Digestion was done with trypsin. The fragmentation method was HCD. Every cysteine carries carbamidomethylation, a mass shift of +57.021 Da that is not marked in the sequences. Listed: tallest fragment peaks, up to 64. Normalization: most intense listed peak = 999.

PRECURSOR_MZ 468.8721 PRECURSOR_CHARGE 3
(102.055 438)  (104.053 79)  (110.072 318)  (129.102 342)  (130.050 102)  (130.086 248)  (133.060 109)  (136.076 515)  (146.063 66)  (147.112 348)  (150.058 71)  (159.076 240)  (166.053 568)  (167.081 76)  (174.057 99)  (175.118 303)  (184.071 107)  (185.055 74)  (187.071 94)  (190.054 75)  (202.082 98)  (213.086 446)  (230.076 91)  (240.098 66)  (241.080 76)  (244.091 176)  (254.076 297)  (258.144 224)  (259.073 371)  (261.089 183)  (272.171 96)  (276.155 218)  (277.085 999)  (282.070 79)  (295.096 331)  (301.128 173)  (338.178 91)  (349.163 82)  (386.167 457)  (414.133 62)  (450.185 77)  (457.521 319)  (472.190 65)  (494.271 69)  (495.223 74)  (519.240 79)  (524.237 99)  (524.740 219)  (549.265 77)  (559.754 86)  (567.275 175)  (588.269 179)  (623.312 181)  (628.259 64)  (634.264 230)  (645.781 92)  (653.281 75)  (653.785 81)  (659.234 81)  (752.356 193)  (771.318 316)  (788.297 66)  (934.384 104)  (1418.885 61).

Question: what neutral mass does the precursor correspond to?
Computed: 1403.594 Da. Method: (m/z − 1.00728) × 3.

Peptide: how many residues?
The peptide is 12 residues long.

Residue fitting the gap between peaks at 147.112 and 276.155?
Delta = 129.043; match: glutamate (E) (residue mass 129.043).

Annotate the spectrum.
147.112: y1 +K, 276.155: y2 +E, 519.240: y4 +NE, 634.264: y5 +N(+0.98), 771.318: y6 +H, 934.384: y7 +Y, 524.237: y8 2+ +L, 559.754: y9 2+ +A, 588.269: y10 2+ +G, 645.781: y11 2+ +D, 230.076: b2 +ND, 386.167: b7 2+, 129.102: y1-H2O, 130.086: y1-NH3, 258.144: y2-H2O, 202.082: a2, 244.091: internal DGA, 102.055: immonium E, 110.072: immonium H, 136.076: immonium Y

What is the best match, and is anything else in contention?
NDGALYHN(+0.98)NEEK
Confidence: high, 95%

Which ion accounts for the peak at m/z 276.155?
m/z 276.155 is assigned as y2, that is, the last 2 residues (EK), charge 1+.

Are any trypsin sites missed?
There are none.

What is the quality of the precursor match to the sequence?
The error is -0.6 ppm, given a calculated m/z of 468.8724.